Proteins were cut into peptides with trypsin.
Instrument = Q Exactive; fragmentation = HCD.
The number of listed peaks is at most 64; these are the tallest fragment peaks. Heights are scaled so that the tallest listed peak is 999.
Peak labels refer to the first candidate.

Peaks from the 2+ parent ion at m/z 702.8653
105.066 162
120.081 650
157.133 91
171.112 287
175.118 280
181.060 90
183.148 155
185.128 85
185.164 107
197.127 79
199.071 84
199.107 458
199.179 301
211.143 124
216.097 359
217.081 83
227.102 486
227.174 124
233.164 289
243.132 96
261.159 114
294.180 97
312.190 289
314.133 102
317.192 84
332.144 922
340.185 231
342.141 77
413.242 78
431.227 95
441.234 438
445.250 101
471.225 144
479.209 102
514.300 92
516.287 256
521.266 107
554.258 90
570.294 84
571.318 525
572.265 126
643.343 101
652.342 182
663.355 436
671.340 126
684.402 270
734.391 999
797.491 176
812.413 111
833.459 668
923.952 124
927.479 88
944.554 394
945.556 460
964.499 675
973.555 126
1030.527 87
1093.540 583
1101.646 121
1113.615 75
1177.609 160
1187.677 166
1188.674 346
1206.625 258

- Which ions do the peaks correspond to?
  y1: 175.118
y3: 317.192
y4: 445.250
y5: 516.287
y6: 663.355
y7: 734.391
y8: 833.459
y9: 964.499
y10: 1093.540
y11: 1206.625
y12²⁺: 652.342
b2: 199.107
b3: 312.190
b4: 441.234
b6: 671.340
y12-H2O²⁺: 643.343
b3-H2O: 294.180
b5-H2O: 554.258
a2: 171.112
int PL-CO: 183.148
int PL: 211.143
int LE: 243.132
int PLE: 340.185
int PLEM: 471.225
int PLEMV: 570.294
immonium F: 120.081

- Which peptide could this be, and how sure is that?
  TPLEMVAFAQAAR
Probability correct: 99%
Likely interfering peptide: SQSGVFLIGPLER (2+), giving b2 216.097, y4 514.300, y5 571.318, y6 684.402, y8 944.554, y11 1187.677